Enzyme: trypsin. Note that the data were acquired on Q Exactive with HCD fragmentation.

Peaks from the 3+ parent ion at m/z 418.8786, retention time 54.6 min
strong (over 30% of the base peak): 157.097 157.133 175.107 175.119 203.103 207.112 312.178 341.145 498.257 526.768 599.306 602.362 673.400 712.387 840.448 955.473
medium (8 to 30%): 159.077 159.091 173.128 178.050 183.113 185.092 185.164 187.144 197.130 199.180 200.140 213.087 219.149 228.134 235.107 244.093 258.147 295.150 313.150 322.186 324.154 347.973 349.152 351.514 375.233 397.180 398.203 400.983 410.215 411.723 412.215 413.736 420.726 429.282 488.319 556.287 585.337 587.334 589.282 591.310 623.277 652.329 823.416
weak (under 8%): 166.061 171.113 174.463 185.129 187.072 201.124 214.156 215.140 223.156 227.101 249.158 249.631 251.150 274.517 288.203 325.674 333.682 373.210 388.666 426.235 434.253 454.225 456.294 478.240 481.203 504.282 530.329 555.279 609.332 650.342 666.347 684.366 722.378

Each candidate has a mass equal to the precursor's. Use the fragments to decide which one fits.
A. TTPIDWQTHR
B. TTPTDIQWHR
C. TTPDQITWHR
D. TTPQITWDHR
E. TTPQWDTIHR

TTPDQITWHR (C).

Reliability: very high
Ions assigned: 175.119 = y1, 312.178 = y2, 498.257 = y3, 249.631 = y3^2, 599.306 = y4, 712.387 = y5, 840.448 = y6, 420.726 = y6^2, 955.473 = y7, 478.240 = y7^2, 526.768 = y8^2, 351.514 = y8^3, 203.103 = b2, 295.150 = y2-NH3, 823.416 = y6-NH3, 411.723 = y6-H2O^2, 412.215 = y6-NH3^2, 185.092 = b2-H2O, 175.107 = a2, 341.145 = int(PDQ), 555.279 = int(PDQIT), 159.091 = imm(W)